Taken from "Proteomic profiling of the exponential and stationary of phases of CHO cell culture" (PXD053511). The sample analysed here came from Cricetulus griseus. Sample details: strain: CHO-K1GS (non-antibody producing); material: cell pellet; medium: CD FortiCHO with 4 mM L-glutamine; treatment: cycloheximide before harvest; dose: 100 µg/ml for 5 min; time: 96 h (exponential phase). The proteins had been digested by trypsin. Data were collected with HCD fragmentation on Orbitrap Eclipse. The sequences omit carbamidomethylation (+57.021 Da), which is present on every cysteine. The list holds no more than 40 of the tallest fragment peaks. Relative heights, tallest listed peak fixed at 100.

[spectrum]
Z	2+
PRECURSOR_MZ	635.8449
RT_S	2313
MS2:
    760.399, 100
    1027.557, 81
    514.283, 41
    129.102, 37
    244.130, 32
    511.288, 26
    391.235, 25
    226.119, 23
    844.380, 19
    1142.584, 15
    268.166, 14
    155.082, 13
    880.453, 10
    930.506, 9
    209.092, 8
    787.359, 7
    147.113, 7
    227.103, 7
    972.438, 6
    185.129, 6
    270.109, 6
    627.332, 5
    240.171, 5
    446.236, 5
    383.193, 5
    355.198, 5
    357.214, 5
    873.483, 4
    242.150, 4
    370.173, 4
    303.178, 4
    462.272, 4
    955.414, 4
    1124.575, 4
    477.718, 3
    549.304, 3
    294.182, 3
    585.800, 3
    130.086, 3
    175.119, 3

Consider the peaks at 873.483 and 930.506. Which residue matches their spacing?
Gap of 57.023 observed, consistent with residue mass 57.021 for glycine (G).

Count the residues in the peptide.
The peptide has 12 residues.

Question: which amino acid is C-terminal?
Lysine, K.

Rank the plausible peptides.
KDPGIPNSAPFK
ID confidence: very strong

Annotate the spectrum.
147.113 -> y1, 294.182 -> y2, 391.235 -> y3, 462.272 -> y4, 549.304 -> y5, 760.399 -> y7, 873.483 -> y8, 930.506 -> y9, 1027.557 -> y10, 514.283 -> y10^2, 1142.584 -> y11, 244.130 -> b2, 511.288 -> b5, 880.453 -> b9, 1124.575 -> b11, 129.102 -> y1-H2O, 130.086 -> y1-NH3, 226.119 -> b2-H2O, 227.103 -> b2-NH3, 627.332 -> p-NH3^2, 155.082 -> internal PG, 268.166 -> internal PGI, 270.109 -> internal DPG, 370.173 -> internal PNSA, 383.193 -> internal DPGI

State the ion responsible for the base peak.
The ion at m/z 760.399 is y7, corresponding to the last 7 residues (PNSAPFK), charge 1+.

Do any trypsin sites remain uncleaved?
Total missed: 1 (after K1).

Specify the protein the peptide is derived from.
Guanine nucleotide-binding protein-like 3 (Gnl3, A0A9J7F2E1), residues 46 to 57.